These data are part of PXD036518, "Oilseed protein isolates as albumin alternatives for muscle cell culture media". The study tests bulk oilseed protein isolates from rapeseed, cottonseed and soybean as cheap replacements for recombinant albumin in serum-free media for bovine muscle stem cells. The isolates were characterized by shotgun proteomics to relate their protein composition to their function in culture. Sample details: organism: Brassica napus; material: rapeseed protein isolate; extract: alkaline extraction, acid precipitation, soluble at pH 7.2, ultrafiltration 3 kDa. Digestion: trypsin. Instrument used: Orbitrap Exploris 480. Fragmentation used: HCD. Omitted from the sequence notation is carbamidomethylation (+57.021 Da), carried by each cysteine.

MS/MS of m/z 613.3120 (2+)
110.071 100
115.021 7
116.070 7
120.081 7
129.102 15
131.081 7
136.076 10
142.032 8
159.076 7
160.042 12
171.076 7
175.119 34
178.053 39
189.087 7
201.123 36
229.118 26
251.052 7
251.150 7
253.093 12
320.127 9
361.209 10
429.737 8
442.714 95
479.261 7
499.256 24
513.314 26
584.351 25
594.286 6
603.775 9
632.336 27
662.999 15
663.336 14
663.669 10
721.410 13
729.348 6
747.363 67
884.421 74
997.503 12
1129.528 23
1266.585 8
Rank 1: DLIHDQTVER, 0.99
PTMs: none
Formula: C51H84N16O19
Monoisotopic mass: 1224.6099 Da
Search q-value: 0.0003
Observed mass: 1224.609 Da
Residues the ladder does not order: D1-L2, Q6-E9
Annotated peaks: immonium H (110.071), y1 (175.119), a2 (201.123), b2 (229.118), int(IH) (251.150), int(HD) (253.093), y7++ (442.714), b4 (479.261), y8++ (499.256), b5 (594.286), y5 (632.336), y6-H2O (729.348), y6 (747.363), y7 (884.421), y8 (997.503)